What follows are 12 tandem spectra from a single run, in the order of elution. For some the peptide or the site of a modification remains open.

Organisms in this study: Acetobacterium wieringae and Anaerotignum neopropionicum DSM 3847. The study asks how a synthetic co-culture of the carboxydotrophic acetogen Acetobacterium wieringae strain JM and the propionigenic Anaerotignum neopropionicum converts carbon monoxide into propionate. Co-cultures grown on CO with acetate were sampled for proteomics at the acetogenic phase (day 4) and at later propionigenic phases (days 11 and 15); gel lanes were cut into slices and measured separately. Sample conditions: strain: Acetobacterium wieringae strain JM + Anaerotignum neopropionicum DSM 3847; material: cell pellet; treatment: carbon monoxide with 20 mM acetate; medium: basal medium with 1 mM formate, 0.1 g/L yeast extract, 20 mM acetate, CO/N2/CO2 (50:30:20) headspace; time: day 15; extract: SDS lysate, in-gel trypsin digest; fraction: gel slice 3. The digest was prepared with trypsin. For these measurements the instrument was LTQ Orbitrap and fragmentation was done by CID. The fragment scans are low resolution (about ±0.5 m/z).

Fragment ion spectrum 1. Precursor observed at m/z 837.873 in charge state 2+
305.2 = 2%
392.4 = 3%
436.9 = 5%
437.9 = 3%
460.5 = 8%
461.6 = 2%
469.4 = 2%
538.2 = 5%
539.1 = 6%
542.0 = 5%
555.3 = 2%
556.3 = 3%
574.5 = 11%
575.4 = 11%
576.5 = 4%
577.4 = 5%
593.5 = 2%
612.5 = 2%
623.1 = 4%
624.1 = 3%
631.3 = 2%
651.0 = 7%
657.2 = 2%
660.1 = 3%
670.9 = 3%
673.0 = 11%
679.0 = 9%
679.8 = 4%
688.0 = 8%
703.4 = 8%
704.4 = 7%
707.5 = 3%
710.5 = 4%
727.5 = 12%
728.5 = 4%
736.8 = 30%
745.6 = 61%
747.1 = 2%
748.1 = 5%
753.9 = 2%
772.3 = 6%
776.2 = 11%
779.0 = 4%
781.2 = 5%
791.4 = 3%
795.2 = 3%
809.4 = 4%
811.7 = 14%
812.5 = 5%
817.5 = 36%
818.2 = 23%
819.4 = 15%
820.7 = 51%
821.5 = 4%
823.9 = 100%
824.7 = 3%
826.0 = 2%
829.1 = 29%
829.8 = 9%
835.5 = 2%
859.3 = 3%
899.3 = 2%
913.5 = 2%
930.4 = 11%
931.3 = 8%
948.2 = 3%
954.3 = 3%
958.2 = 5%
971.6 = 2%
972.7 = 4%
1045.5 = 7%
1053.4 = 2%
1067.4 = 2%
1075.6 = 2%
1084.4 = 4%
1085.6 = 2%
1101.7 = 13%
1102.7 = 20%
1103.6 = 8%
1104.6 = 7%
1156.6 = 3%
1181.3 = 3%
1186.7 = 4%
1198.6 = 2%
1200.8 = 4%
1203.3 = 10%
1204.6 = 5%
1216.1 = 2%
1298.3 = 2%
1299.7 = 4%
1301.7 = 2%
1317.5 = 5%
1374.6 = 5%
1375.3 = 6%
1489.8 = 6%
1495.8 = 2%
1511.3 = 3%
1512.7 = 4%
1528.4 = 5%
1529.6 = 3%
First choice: NADGNTGDINENGQQK
Probability: 99%
Fragment matches: 460.5 y4 | 574.5 y5 +N | 703.4 y6 +E | 817.5 y7 +N | 930.4 y8 +I | 1102.7 y10 +GD | 688.0 y13(2+) +GNT | 1489.8 y14 +D | 972.7 b10 | 1101.7 b11 +E | 1186.7 y11-NH3 | 1299.7 y12-H2O | 679.0 y13-H2O(2+) | 555.3 b6-H2O | 556.3 b6-NH3 | 612.5 b7-H2O | 727.5 b8-H2O | 1198.6 b12-NH3 | 745.6 b8 or y14(2+) | 829.1 parent-H2O(2+) | 461.6 y4 isotope | 931.3 y8 isotope | 1103.6 y10 isotope

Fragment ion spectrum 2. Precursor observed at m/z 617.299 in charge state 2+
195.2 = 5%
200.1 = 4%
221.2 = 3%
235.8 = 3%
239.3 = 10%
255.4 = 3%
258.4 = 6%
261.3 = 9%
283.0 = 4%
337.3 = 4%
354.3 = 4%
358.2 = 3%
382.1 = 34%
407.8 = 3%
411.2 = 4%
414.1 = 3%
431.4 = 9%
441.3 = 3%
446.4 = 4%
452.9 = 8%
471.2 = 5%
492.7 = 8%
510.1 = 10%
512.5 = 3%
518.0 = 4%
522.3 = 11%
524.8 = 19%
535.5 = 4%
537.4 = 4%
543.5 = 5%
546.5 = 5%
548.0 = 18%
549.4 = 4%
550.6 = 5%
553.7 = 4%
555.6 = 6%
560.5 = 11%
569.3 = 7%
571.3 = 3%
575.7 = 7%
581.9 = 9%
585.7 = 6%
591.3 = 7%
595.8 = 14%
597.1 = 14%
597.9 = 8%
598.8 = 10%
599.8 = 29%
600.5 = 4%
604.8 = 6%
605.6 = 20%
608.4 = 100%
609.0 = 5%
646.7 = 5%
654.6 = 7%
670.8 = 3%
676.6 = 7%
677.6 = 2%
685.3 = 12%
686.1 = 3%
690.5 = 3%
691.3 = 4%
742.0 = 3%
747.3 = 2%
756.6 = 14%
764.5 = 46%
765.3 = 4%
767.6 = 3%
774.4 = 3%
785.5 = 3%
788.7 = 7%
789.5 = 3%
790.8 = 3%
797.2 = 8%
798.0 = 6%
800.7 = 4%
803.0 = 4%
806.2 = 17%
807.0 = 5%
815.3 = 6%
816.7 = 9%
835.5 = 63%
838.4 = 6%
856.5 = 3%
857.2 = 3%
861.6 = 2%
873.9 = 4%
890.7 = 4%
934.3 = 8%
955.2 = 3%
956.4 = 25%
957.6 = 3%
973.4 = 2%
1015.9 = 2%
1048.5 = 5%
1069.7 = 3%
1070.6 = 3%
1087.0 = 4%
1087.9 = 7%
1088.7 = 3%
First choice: ANGGVAGM[Oxidation]EAVNK
Probability: 99%
Fragment matches: 261.3 y2 +NK | 431.4 y4 +AV | 560.5 y5 +E | 764.5 y7 +GM[Oxidation] | 835.5 y8 +A | 1048.5 y11 +GGV | 524.8 y11(2+) | 581.9 y12(2+) +N | 785.5 b9-H2O | 856.5 b10-H2O | 1069.7 b12-H2O | 1070.6 b12-NH3 | 608.4 parent-H2O(2+) | 765.3 y7 isotope

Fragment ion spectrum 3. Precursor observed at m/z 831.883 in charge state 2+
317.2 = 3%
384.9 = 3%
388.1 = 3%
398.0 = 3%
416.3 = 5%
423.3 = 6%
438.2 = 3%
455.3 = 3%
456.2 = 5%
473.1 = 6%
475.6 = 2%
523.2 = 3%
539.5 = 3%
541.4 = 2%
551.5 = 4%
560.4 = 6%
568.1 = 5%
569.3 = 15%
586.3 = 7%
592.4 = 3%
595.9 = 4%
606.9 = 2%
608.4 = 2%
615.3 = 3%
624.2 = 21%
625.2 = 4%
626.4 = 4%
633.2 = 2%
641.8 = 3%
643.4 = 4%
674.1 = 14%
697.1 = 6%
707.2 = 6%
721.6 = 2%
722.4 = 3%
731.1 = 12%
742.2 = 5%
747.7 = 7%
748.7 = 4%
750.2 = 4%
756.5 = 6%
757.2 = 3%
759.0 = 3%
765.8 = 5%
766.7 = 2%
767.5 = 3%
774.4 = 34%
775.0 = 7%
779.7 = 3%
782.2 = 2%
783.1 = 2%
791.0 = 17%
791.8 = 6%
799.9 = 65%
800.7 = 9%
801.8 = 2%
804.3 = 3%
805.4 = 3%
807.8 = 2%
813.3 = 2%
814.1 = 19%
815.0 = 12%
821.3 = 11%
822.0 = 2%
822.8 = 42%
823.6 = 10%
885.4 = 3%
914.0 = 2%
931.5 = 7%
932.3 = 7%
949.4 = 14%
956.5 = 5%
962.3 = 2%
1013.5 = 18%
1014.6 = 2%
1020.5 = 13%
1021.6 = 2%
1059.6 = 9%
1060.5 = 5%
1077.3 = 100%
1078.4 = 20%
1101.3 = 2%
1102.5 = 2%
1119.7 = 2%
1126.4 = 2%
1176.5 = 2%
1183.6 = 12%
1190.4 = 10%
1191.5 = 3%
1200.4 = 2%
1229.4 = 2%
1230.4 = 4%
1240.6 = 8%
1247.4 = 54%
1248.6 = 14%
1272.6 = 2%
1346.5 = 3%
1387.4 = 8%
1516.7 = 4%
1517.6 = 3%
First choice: DSNVGIGAQNM[Oxidation]HFEK
Probability: 99%
Fragment matches: 423.3 y3 +FEK | 560.4 y4 +H | 707.2 y5 +M[Oxidation] | 821.3 y6 +N | 949.4 y7 +Q | 1020.5 y8 +A | 1077.3 y9 +G | 1190.4 y10 +I | 1247.4 y11 +G | 624.2 y11(2+) | 1346.5 y12 +V | 674.1 y12(2+) | 731.1 y13(2+) +N | 774.4 y14(2+) +S | 317.2 b3 +DSN | 416.3 b4 +V | 473.1 b5 +G | 586.3 b6 +I | 643.4 b7 +G | 956.5 b10 +AQN | 1240.6 b12 +M[Oxidation]H | 1387.4 b13 +F | 1516.7 b14 +E | 804.3 y6-NH3 | 932.3 y7-NH3 | 1230.4 y11-NH3 | 398.0 b4-H2O | 456.2 b5-NH3 | 568.1 b6-H2O | 569.3 b6-NH3 | 388.1 a4 | 822.8 parent-H2O(2+) | 1021.6 y8 isotope | 1078.4 y9 isotope | 1191.5 y10 isotope | 1248.6 y11 isotope | 1517.6 b14 isotope

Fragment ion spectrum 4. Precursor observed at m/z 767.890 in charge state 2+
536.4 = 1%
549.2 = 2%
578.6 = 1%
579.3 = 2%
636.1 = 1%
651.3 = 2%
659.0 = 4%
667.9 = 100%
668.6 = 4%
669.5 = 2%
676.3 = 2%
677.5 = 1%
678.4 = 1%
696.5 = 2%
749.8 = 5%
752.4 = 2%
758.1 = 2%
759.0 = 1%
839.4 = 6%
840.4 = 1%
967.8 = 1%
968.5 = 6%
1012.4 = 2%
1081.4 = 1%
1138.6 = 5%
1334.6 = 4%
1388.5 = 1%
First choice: SIPVGIESTDEM[Oxidation]LK
Probability: 99%
Fragment matches: 651.3 y5 | 839.4 y7 +ST | 968.5 y8 +E | 1138.6 y10 +GI | 1334.6 y12 +PV | 667.9 y12(2+) | 696.5 b7 | 659.0 y12-H2O(2+) | 840.4 y7 isotope

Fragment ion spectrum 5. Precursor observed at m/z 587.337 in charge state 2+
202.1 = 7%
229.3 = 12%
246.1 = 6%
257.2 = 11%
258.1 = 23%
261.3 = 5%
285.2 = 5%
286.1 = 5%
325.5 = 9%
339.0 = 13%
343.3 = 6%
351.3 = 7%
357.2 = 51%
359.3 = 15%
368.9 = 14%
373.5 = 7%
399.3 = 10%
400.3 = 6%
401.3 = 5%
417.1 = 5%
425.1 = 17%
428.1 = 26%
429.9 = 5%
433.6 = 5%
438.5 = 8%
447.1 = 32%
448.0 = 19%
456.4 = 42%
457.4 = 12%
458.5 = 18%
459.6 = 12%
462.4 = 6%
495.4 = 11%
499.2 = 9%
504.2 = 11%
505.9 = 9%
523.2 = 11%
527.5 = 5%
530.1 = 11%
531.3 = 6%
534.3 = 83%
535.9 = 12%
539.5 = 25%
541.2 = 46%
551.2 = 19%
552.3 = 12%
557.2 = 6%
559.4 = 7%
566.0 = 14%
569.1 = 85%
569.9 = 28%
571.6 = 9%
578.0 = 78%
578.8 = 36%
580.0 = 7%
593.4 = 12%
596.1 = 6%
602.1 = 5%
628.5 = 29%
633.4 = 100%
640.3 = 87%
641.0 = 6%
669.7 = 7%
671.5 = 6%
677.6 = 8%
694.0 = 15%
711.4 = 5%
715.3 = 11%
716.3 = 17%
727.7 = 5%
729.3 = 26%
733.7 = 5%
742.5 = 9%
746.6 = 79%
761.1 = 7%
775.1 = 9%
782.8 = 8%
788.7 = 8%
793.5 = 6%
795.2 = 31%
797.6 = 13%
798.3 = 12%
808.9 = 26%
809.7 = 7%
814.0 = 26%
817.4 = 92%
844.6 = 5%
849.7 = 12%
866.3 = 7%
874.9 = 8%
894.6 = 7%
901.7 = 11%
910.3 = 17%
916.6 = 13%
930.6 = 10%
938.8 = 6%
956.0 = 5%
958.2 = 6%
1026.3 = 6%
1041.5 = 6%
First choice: DAAVAIVPVYR
Probability: 99%
Fragment matches: 534.3 y4 | 633.4 y5 +V | 746.6 y6 +I | 817.4 y7 +A | 916.6 y8 +V | 258.1 b3 +DAA | 357.2 b4 +V | 428.1 b5 +A | 541.2 b6 +I | 640.3 b7 +V | 729.3 y6-NH3 | 1041.5 y10-NH3 | 339.0 b4-H2O | 523.2 b6-H2O | 578.0 parent-H2O(2+)

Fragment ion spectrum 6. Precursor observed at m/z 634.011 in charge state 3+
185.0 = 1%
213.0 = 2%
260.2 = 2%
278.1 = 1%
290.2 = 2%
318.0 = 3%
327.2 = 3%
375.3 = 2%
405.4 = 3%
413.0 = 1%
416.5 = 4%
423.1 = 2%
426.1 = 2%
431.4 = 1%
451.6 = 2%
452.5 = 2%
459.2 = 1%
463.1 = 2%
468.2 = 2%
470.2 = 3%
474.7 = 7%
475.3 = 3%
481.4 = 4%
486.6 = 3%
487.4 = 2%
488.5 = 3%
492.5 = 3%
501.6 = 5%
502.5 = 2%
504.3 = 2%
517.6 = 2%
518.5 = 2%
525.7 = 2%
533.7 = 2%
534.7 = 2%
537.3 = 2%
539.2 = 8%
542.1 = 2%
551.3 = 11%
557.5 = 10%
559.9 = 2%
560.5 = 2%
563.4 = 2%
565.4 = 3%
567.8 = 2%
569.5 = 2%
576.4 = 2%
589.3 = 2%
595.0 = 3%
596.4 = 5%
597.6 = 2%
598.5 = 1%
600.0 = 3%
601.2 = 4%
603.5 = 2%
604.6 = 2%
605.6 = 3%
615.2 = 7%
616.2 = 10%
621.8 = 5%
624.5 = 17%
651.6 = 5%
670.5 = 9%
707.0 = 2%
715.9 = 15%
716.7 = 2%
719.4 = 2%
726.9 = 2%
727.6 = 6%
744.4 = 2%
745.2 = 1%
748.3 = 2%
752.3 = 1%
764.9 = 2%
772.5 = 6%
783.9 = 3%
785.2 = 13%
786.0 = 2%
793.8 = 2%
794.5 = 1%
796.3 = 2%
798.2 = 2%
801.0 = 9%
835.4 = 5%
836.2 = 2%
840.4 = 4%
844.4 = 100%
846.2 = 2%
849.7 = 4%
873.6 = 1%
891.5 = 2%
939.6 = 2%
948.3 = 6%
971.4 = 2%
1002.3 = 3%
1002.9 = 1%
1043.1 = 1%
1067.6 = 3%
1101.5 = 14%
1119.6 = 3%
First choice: VISGIETADAIVAVDRDR
Probability: 90%
Fragment matches: 565.4 y10(2+) | 651.6 y12(2+) +TA | 715.9 y13(2+) +E | 772.5 y14(2+) +I | 801.0 y15(2+) +G | 844.4 y16(2+) +S | 670.5 b14(2+)

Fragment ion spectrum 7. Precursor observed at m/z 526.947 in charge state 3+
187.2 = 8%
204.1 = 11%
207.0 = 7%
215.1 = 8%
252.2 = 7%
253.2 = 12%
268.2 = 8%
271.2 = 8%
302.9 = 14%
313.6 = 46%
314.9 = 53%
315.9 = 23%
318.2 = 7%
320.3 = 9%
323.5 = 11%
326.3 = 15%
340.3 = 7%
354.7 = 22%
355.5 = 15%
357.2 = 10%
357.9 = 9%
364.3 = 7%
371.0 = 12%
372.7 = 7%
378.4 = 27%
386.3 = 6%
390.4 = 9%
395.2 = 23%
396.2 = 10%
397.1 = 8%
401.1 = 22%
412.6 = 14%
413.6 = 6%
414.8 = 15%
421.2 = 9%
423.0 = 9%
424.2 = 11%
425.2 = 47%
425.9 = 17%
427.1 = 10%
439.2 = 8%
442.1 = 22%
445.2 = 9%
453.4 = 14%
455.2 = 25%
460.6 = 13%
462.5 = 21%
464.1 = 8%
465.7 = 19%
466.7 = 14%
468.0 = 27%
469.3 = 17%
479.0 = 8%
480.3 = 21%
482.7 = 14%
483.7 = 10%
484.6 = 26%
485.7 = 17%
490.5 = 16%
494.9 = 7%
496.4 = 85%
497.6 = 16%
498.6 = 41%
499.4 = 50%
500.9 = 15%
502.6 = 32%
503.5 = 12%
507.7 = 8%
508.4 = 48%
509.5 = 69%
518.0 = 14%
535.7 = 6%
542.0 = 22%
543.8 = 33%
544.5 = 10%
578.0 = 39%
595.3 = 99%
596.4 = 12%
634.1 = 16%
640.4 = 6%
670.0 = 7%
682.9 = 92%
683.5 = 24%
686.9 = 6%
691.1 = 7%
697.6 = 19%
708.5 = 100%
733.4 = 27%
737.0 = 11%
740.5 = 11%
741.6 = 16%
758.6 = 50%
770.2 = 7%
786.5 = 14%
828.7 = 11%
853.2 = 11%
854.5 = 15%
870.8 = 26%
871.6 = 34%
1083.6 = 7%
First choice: TIQTGADAIIVAMM[Oxidation]K
Probability: 55%
Could also be: TIQTGADAIIVAM[Oxidation]MK, 45%
Fragment matches for the leading candidate: 425.2 y3 +MM[Oxidation]K | 496.4 y4 +A | 595.3 y5 +V | 708.5 y6 +I | 682.9 y13(2+) | 215.1 b2 +TI | 758.6 b8 | 871.6 b9 +I | 1083.6 b11 +IV | 578.0 b12(2+) +A | 326.3 b3-NH3 | 187.2 a2 | 596.4 y5 isotope

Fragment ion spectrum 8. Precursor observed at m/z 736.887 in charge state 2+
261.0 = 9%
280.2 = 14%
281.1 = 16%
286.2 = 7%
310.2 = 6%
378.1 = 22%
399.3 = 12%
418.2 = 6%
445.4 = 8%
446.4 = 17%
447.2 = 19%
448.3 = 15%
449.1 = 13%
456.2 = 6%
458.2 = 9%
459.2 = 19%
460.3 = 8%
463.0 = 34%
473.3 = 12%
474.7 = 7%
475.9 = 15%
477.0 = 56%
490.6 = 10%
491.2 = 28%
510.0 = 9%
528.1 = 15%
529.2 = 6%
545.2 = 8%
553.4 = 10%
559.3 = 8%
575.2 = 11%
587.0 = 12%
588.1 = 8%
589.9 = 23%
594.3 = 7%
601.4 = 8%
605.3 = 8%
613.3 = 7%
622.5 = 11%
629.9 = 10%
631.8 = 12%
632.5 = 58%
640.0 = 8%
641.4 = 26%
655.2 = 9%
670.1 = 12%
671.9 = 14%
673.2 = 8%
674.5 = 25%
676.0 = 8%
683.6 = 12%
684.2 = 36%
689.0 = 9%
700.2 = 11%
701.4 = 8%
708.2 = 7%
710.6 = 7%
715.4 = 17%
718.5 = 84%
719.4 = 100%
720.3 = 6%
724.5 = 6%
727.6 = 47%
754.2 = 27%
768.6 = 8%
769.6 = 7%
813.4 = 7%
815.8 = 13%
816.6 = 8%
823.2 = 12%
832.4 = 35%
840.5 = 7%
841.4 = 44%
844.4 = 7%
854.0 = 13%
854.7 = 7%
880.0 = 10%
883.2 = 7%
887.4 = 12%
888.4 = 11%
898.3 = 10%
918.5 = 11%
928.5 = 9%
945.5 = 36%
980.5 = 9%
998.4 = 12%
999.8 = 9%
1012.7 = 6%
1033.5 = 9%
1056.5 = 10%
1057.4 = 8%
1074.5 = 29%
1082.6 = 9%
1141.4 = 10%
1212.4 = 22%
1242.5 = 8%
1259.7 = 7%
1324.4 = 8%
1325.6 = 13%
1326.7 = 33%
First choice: DGLIEILSGDQANK
Probability: 99%
Fragment matches: 261.0 y2 +NK | 575.2 y5 +DQA | 632.5 y6 +G | 719.4 y7 +S | 832.4 y8 +L | 945.5 y9 +I | 473.3 y9(2+) | 1074.5 y10 +E | 594.3 y11(2+) +I | 286.2 b3 +DGL | 399.3 b4 +I | 528.1 b5 +E | 641.4 b6 +I | 754.2 b7 +L | 841.4 b8 +S | 1141.4 b11 +GDQ | 1326.7 b13 +AN | 928.5 y9-NH3 | 1056.5 y10-H2O | 613.3 a6 | 813.4 a8 | 727.6 parent-H2O(2+) | 529.2 b5 isotope | 720.3 y7 isotope | 1057.4 y10-H2O isotope

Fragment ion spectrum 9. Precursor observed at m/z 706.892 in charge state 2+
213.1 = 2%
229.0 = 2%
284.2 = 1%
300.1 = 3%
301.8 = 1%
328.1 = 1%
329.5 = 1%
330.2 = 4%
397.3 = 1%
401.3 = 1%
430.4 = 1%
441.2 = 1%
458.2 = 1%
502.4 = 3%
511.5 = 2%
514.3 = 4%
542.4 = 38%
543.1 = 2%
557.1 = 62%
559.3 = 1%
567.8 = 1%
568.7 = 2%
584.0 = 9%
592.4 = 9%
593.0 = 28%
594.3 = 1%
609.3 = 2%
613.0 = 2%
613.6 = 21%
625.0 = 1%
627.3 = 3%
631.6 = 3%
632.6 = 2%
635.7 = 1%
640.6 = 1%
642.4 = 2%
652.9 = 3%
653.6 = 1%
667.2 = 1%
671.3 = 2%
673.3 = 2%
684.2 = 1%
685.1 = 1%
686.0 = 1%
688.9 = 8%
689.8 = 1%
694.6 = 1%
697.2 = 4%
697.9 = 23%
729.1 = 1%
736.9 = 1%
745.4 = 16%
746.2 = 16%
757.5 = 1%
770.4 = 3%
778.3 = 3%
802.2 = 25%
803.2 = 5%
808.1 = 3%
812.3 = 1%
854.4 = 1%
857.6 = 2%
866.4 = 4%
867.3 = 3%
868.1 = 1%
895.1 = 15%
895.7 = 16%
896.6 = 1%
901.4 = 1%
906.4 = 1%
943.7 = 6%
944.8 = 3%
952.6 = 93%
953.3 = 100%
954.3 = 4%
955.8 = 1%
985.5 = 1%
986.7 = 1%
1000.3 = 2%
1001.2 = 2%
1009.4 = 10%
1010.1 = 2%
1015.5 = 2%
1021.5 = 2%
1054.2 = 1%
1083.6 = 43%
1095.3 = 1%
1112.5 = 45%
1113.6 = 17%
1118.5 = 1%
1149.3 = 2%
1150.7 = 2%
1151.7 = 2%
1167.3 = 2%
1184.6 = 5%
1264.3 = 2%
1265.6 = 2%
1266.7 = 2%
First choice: DLTPEQAVEAIVK
Probability: 90%
Fragment matches: 857.6 y8 | 1083.6 y10 +PE | 542.4 y10(2+) | 1184.6 y11 +T | 593.0 y11(2+) | 330.2 b3 +DLT | 584.0 y11-H2O(2+) | 1150.7 b11-NH3 | 697.9 parent-H2O(2+) | 1151.7 b11-NH3 isotope

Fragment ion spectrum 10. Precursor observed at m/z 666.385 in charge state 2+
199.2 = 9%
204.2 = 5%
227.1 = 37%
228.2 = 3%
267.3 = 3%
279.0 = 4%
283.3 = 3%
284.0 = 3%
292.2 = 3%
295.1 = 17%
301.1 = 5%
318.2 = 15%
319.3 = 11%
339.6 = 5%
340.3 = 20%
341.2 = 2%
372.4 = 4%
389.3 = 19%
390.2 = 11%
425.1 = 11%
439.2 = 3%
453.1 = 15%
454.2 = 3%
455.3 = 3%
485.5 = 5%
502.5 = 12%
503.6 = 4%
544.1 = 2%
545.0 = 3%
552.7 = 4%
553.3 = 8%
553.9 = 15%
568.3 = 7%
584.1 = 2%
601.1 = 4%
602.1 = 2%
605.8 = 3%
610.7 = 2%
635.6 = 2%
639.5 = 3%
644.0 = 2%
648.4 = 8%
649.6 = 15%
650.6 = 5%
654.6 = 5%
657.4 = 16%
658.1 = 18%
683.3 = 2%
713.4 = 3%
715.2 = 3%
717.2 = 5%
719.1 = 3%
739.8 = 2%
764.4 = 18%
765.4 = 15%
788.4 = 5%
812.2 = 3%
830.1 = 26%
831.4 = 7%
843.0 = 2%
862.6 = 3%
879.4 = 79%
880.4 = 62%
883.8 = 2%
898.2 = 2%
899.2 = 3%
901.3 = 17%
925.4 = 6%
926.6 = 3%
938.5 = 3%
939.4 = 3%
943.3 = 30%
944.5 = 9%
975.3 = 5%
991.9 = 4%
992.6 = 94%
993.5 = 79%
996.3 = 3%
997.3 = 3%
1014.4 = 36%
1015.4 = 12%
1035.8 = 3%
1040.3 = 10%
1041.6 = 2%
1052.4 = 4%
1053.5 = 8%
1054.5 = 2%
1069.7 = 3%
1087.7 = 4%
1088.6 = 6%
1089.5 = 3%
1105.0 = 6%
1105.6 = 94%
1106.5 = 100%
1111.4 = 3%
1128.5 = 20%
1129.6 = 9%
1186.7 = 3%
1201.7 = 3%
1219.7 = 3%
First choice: ILIIDDFLANGK
Probability: 99%
Fragment matches: 204.2 y2 +GK | 318.2 y3 +N | 389.3 y4 +A | 502.5 y5 +L | 649.6 y6 +F | 764.4 y7 +D | 879.4 y8 +D | 992.6 y9 +I | 1105.6 y10 +I | 553.3 y10(2+) | 227.1 b2 +IL | 340.3 b3 +I | 453.1 b4 +I | 568.3 b5 +D | 683.3 b6 +D | 943.3 b8 +FL | 1014.4 b9 +A | 1128.5 b10 +N | 1088.6 y10-NH3 | 1201.7 y11-NH3 | 199.2 a2 | 425.1 a4 | 657.4 parent-H2O(2+) | 454.2 b4 isotope | 503.6 y5 isotope | 650.6 y6 isotope | 944.5 b8 isotope | 1015.4 b9 isotope | 1089.5 y10-NH3 isotope | 1129.6 b10 isotope

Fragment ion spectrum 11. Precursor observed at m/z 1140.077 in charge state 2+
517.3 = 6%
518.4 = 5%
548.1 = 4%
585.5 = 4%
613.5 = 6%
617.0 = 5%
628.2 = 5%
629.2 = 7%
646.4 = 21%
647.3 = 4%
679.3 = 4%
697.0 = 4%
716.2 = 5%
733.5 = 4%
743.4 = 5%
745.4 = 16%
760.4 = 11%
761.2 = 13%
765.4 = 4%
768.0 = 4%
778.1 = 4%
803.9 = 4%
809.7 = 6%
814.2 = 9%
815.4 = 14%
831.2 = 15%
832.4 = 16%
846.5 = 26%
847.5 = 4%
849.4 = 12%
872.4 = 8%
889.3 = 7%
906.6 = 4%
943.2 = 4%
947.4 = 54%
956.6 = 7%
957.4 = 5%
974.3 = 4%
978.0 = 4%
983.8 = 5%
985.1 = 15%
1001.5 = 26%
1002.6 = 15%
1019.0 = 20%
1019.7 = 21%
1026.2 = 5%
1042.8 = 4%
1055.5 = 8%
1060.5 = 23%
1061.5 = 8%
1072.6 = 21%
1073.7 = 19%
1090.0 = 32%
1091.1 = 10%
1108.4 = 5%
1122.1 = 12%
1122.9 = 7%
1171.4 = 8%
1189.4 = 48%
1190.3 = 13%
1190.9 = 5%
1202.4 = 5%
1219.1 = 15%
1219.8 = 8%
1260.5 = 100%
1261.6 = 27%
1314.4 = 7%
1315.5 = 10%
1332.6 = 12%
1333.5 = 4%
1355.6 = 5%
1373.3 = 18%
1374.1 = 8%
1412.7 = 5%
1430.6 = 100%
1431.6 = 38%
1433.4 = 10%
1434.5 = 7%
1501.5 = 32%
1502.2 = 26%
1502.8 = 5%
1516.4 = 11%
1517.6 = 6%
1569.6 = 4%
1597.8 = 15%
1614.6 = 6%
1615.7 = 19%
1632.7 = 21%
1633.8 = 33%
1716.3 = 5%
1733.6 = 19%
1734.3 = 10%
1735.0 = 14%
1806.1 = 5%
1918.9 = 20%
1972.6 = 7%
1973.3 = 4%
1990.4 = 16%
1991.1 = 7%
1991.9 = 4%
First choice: NM[Oxidation]VNATMAGLAELTTVEEVAAK
Probability: 90%
Fragment matches: 517.3 y5 | 646.4 y6 +E | 745.4 y7 +V | 846.5 y8 +T | 947.4 y9 +T | 1060.5 y10 +L | 1189.4 y11 +E | 1260.5 y12 +A | 1430.6 y14 +GL | 1501.5 y15 +A | 1632.7 y16 +M | 1733.6 y17 +T | 1918.9 y19 +NA | 778.1 b7 | 849.4 b8 +A | 1332.6 b13 | 1433.4 b14 +T | 1633.8 b16 +TV | 628.2 y6-H2O | 1355.6 y13-H2O | 1412.7 y14-H2O | 1614.6 y16-H2O | 760.4 b7-H2O | 761.2 b7-NH3 | 831.2 b8-H2O | 832.4 b8-NH3 | 889.3 b9-NH3 | 1001.5 b10-H2O | 1072.6 b11-H2O | 1202.4 b12-NH3 | 1314.4 b13-H2O | 1315.5 b13-NH3 | 1615.7 b16-H2O or y16-NH3 | 847.5 y8 isotope | 1002.6 b10-H2O isotope | 1061.5 y10 isotope | 1190.3 y11 isotope | 1261.6 y12 isotope | 1333.5 b13 isotope | 1431.6 y14 isotope | 1434.5 b14 isotope

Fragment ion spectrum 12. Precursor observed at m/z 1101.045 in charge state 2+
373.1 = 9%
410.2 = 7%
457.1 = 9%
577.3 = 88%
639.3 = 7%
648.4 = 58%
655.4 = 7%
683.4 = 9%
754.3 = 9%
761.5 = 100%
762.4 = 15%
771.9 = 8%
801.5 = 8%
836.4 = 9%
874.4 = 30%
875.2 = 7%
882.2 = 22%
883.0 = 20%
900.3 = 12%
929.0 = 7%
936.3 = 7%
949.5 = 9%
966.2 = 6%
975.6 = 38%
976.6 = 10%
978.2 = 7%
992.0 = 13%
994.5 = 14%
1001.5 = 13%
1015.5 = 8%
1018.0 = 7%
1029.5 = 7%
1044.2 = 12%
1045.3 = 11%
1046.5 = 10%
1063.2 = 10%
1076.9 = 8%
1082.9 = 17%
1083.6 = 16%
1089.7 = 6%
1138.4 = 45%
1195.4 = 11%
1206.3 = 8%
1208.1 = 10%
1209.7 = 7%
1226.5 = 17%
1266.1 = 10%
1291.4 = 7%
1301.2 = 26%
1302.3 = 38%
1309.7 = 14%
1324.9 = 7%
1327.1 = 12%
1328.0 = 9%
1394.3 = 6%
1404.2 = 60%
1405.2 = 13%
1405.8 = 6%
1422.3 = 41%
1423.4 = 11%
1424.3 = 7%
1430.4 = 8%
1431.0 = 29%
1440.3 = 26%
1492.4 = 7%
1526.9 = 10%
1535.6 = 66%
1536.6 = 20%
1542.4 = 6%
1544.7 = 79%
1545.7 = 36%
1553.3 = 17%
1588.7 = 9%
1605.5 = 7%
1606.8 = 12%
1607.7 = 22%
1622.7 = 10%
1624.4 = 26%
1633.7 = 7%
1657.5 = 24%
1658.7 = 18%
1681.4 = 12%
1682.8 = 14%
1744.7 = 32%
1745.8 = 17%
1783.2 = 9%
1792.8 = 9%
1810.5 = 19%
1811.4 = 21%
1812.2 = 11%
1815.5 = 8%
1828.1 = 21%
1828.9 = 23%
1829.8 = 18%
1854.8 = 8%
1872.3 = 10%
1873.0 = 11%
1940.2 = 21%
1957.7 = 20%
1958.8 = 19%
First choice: EAQQSLNEYYTILAGFEPK
Probability: 99%
Fragment matches: 373.1 y3 +EPK | 577.3 y5 +GF | 648.4 y6 +A | 761.5 y7 +L | 874.4 y8 +I | 975.6 y9 +T | 1138.4 y10 +Y | 1430.4 y12 +EY | 1544.7 y13 +N | 1657.5 y14 +L | 1744.7 y15 +S | 1873.0 y16 +Q | 457.1 b4 | 900.3 b8 | 1063.2 b9 +Y | 1226.5 b10 +Y | 1957.7 b17 | 1854.8 y16-H2O | 639.3 b6-H2O | 754.3 b7-NH3 | 882.2 b8-H2O | 1535.6 b13-H2O | 1606.8 b14-H2O | 1607.7 b14-NH3 | 762.4 y7 isotope | 875.2 y8 isotope | 976.6 y9 isotope | 1536.6 b13-H2O isotope | 1545.7 y13 isotope | 1658.7 y14 isotope | 1745.8 y15 isotope | 1958.8 b17 isotope